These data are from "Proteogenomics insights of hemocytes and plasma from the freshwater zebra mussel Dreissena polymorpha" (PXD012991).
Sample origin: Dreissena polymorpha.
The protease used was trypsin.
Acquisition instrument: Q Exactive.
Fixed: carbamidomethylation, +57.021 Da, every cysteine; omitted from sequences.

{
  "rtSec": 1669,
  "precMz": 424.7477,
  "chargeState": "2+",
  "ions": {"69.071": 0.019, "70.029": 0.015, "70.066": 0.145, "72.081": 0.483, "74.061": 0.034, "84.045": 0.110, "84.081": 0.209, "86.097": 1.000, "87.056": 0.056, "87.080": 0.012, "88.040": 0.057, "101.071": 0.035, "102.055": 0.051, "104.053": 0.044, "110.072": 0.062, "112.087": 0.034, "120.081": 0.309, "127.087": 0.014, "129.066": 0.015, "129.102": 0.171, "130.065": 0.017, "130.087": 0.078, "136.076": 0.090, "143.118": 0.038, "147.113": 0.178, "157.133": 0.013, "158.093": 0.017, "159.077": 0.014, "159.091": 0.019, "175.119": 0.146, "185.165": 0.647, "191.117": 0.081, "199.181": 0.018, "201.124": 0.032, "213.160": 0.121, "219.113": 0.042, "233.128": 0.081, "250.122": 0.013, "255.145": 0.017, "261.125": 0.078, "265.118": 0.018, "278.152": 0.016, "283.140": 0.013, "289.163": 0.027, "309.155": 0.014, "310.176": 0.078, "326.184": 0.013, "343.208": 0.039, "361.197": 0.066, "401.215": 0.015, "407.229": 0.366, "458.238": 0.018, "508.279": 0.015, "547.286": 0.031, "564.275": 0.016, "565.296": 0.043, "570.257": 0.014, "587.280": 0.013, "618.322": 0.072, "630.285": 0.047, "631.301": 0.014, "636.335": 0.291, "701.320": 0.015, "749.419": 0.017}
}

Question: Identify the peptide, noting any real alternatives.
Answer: VIAGTPYK
ID confidence: high
Also possible: none in contention

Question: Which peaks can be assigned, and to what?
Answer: [(147.11, "y1"), (310.18, "y2"), (407.23, "y3"), (508.28, "y4"), (565.30, "y5"), (636.34, "y6"), (749.42, "y7"), (213.16, "b2"), (129.10, "y1-H2O"), (130.09, "y1-NH3"), (547.29, "y5-H2O"), (618.32, "y6-H2O"), (185.17, "a2"), (101.07, "int(AG-CO)"), (129.07, "int(AG)"), (159.08, "int(GT)"), (233.13, "int(PY-CO)"), (261.13, "int(PY)"), (70.07, "P immonium"), (72.08, "V immonium"), (74.06, "T immonium"), (84.08, "K-NH3 immonium"), (86.10, "L/I immonium"), (136.08, "Y immonium")]

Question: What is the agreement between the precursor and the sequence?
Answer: Against the calculated m/z of 424.7475, the error is +0.6 ppm.

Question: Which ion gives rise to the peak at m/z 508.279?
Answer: Identity of m/z 508.279: y4 - the last 4 residues (TPYK), charge 1+.